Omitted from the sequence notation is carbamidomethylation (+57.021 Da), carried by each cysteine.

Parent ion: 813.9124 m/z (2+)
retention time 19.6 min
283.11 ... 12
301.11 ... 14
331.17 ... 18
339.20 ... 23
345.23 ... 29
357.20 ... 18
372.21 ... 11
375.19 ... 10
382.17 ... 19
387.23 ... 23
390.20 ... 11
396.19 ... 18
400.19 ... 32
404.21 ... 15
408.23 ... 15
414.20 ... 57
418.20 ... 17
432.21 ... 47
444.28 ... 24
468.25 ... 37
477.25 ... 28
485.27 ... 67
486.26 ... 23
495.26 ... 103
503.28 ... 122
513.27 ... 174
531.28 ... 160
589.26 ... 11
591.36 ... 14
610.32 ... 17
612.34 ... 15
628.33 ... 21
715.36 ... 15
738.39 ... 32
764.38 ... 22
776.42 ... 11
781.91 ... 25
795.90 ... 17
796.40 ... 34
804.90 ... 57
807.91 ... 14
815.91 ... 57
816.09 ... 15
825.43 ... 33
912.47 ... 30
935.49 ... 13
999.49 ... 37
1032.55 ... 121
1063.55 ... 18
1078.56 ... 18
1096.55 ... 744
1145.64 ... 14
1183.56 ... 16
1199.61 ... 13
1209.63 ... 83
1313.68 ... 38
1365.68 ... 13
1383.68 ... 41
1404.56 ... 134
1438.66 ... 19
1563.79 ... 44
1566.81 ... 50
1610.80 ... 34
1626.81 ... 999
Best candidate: VGSSSLPSSSM(+15.99)FVLGR - almost certain, 99%
PTMs: oxidation on M11; From protein: Nuclear pore complex protein Nup153 (Nup153, E9Q3G8); Protein's organism: Mus musculus; Precursor neutral mass: 1625.810 Da
Marked peaks: {"y3+": 345.23, "y5+": 591.36, "y6+": 738.39, "y7+": 825.43, "y8+": 912.47, "y9+": 999.49, "y10+": 1096.55, "y11+": 1209.63, "y13+": 1383.68, "y15++": 764.38, "b5+": 418.20, "b6+": 531.28, "b7+": 628.33, "b8+": 715.36, "y9-CH4SO+": 935.49, "y10-CH4SO+": 1032.55, "y10-H2O+": 1078.56, "y13-H2O+": 1365.68, "b5-H2O+": 400.19, "b6-H2O+": 513.27, "b7-H2O+": 610.32, "a5+": 390.20, "a6+": 503.28, "p-CH4SO++": 781.91, "p-H2O++": 804.90, "p+": 1626.81, "int(SSSL)": 375.19}

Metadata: Source species: Mus musculus. Conditions of this sample: extract: BONCAT-labelled protein enrichment (DBCO beads). The peptides come from proteins digested with trypsin. Acquired on timsTOF Pro.